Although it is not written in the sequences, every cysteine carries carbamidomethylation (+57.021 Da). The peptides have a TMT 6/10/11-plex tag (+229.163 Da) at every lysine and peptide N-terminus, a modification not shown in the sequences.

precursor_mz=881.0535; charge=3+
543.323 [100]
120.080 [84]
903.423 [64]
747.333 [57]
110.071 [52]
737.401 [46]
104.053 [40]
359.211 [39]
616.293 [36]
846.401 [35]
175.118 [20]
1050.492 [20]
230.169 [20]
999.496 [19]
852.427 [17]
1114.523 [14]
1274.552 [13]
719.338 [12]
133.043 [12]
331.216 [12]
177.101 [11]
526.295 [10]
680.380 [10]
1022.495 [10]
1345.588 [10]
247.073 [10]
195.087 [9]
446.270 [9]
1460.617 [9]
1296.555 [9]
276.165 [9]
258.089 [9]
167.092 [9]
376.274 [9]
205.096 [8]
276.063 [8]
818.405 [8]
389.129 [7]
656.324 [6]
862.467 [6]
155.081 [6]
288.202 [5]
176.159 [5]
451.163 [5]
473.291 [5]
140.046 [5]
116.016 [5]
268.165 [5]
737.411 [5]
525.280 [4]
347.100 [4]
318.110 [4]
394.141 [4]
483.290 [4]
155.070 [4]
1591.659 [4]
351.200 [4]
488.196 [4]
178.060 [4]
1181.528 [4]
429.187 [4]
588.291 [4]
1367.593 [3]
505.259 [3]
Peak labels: {"175.118": "y1", "276.165": "y2", "446.270": "y4", "543.323": "y5", "680.380": "y6", "737.401": "y7", "852.427": "y8", "999.496": "y9", "1114.523": "y10", "1274.552": "y11", "1345.588": "y12", "1460.617": "y13", "1591.659": "y14", "359.211": "b1", "616.293": "b3", "747.333": "b4", "846.401": "b5", "903.423": "b6", "1050.492": "b7", "1181.528": "b8", "1296.555": "b9", "1367.593": "b10", "526.295": "y5-NH3", "331.216": "a1", "719.338": "a4", "818.405": "a5", "1022.495": "a7", "155.081": "int. PG", "167.092": "int. GH-CO", "177.101": "int. GF-CO", "195.087": "int. GH", "205.096": "int. GF", "247.073": "int. MD", "258.089": "int. PC", "268.165": "int. PGI", "276.063": "int. CD", "318.110": "int. MDA", "347.100": "int. DAC", "389.129": "int. PCM", "394.141": "int. FMD", "451.163": "int. GFMD", "488.196": "int. PCMV", "104.053": "immonium M", "110.071": "immonium H", "120.080": "immonium F", "133.043": "immonium C(cam)", "230.169": "cleaved tag"}
Top hit: EPCMVGFMDACDFDGHPGITR, probability 99%
Mods: only the fixed ones | Mass error: -1.7 ppm | Backbone bonds with an ion: 18 of 20 | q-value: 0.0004 | From protein: Kazal-like domain-containing protein (NEMVEDRAFT_v1g238351, A7RHQ6) | Residues the ladder does not order: P2-C3, G18-I19

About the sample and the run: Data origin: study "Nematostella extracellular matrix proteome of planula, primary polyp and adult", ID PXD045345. The sample was prepared from Nematostella vectensis. Conditions of this sample: material: decellularized mesoglea (extracellular matrix). Proteins were proteolysed with trypsin. Analysis was carried out on Q Exactive.